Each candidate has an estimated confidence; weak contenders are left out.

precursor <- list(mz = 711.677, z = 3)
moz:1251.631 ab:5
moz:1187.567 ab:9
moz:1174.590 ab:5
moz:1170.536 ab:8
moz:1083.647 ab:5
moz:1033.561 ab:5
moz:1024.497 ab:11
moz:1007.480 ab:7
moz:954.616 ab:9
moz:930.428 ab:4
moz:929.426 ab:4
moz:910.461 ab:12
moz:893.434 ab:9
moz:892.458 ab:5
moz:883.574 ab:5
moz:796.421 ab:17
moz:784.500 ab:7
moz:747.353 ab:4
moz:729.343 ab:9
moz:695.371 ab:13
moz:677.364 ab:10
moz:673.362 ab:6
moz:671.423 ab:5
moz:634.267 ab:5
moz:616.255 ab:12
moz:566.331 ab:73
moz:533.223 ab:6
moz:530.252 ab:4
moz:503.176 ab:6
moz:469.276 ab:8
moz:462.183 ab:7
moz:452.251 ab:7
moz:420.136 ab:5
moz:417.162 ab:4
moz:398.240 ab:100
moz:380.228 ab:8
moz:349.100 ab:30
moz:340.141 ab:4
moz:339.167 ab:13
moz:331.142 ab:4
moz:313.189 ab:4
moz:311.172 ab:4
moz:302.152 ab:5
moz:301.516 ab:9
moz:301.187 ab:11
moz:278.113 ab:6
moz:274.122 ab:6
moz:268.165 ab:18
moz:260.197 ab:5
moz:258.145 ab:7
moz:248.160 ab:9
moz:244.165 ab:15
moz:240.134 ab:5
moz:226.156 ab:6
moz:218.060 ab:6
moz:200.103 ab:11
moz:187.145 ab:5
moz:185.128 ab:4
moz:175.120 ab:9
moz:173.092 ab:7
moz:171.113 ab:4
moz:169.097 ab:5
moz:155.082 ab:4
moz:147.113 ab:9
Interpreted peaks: 147.113 = y_1 +K | 244.165 = y_2 +P | 301.187 = y_3 +G | 398.240 = y_4 +P | 469.276 = y_5 +A | 566.331 = y_6 +P | 695.371 = y_7 +E | 796.421 = y_8 +T | 910.461 = y_9 +N | 1024.497 = y_10 +N | 1187.567 = y_11 +Y | 173.092 = b_2 +AT | 634.267 = b_6 | 747.353 = b_7 +I | 226.156 = y_2-H2O | 380.228 = y_4-H2O | 452.251 = y_5-NH3 | 677.364 = y_7-H2O | 892.458 = y_9-H2O | 893.434 = y_9-NH3 | 1007.480 = y_10-NH3 | 1170.536 = y_11-NH3 | 155.082 = b_2-H2O | 268.165 = b_3-H2O | 616.255 = b_6-H2O | 729.343 = b_7-H2O | 929.426 = b_9-NH3 | 169.097 = internal PA | 185.128 = internal IA | 200.103 = internal AQ | 218.060 = internal C(+57.02)G | 274.122 = internal IC(+57.02) | 278.113 = internal YN | 302.152 = internal GMI | 313.189 = internal IAQ | 331.142 = internal IC(+57.02)G | 349.100 = internal C(+57.02)GM | 462.183 = internal IC(+57.02)GM | 930.428 = b_9-NH3+i
Proposed peptide: ATIC(+57.02)GMIAQYNNTEPAPGPK, confident, 99%
Modifications: carbamidomethylation on C4 | Formula: C91H145N25O30S2 | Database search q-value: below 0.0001 | Measured neutral mass: 2132.009 Da | Stretches of unproven order: A1-T2, I3-M6, A8-Q9

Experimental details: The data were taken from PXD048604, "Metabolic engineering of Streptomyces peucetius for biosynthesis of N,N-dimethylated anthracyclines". This sample is of Streptomyces peucetius subsp. caesius origin. Cleaved with trypsin. Fragmentation by HCD; spectra measured on Q Exactive HF.